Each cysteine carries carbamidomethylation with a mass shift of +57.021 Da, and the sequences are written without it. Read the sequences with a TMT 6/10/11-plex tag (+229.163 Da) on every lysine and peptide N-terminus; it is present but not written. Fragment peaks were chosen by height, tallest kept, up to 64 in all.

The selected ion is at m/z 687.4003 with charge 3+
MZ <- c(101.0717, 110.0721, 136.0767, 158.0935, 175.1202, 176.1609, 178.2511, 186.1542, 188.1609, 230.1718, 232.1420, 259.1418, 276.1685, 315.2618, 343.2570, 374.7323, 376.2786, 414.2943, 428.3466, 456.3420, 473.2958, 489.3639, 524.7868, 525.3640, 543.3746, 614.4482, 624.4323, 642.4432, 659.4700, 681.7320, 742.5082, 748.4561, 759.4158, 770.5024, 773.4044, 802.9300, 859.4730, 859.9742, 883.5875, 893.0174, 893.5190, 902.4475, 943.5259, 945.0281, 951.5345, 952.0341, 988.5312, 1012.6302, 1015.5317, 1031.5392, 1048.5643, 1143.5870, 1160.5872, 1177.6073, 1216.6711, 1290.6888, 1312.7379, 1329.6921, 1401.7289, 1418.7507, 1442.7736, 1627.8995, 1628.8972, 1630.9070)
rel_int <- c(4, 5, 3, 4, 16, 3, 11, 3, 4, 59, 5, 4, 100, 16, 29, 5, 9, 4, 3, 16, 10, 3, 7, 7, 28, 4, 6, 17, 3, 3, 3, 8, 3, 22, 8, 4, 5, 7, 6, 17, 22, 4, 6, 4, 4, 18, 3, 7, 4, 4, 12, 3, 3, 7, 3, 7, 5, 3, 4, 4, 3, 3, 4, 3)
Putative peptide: LLSVQLEGQDKDTR, probability 0.99
PTMs: only the fixed ones | Formula: C83[13C]8H156N22[15N]2O29 | Theoretical neutral mass: 2059.1679 Da | Precursor error: +5.4 ppm | From protein: Chromosome partition protein Smc (smc, Q24U48) | Residues: 1183-1196 | Protein's organism: Desulfitobacterium hafniense
Peak identities:
101.0717	imm Q
158.0935	y1-NH3
175.1202	y1
230.1718	tag ion
259.1418	y2-NH3
276.1685	y2
315.2618	a1
343.2570	b1
374.7323	y4 2+
428.3466	a2
456.3420	b2
473.2958	DK internal
524.7868	y7 2+
525.3640	b3-H2O
543.3746	b3
614.4482	a4
624.4323	b4-H2O
642.4432	b4
681.7320	prec-NH3 3+
742.5082	a5
748.4561	y4
759.4158	y11 2+
770.5024	b5
802.9300	y12 2+
859.4730	y13 2+
859.9742	y13 2+ isotope
883.5875	b6
893.0174	b12 2+
893.5190	b12 2+ isotope
1012.6302	b7
1031.5392	y7-NH3
1048.5643	y7
1160.5872	y8-NH3
1177.6073	y8
1290.6888	y9
1312.7379	b10
1401.7289	y10-NH3
1418.7507	y10

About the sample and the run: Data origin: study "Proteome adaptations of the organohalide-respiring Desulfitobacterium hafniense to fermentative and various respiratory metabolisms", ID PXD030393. Source species: Desulfitobacterium hafniense DCB-2. Recorded for this sample: strain: DCB-2; material: cells; extract: OFF-Gel peptide fraction; fraction: 02. Digested with trypsin. Spectra from Orbitrap Fusion Lumos, fragmentation method HCD.